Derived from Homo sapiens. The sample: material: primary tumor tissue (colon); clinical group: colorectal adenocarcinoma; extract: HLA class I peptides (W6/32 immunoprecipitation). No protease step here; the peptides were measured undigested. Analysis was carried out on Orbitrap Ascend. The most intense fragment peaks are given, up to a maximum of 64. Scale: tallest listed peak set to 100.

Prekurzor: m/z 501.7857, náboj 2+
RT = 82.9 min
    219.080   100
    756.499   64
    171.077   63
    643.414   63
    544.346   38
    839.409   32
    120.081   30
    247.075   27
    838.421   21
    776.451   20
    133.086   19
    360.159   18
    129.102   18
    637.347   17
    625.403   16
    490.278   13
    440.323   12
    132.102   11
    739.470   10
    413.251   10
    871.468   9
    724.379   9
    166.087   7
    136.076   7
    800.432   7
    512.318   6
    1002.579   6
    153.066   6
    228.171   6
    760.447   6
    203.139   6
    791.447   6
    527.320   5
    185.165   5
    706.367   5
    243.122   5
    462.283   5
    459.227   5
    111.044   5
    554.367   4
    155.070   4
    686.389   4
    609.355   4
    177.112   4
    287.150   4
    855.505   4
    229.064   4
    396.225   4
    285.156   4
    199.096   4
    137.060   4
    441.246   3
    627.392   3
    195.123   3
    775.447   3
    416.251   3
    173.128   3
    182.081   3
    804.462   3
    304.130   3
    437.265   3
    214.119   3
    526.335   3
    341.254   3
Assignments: 132.10 y1+, 203.14 y2+, 214.12 VN internal, 219.08 a2+, 228.17 VK internal, 229.06 b2-H2O+, 247.08 b2+, 285.16 b5-H2O++, 341.25 LVK internal, 360.16 b3+, 413.25 KVNA internal, 416.25 y4+, 440.32 LVKV internal, 459.23 b4+, 527.32 y5-NH3+, 544.35 y5+, 643.41 y6+, 686.39 b6+, 739.47 y7-NH3+, 756.50 y7+, 800.43 b7+, 871.47 b8+
Suggested sequence: DMLVKVNAL
Match probability: 99%
Mods: none
Formula: C44H79N11O13S
Cleavages seen: 7 of 8
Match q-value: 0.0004
Observed mass: 1001.557 Da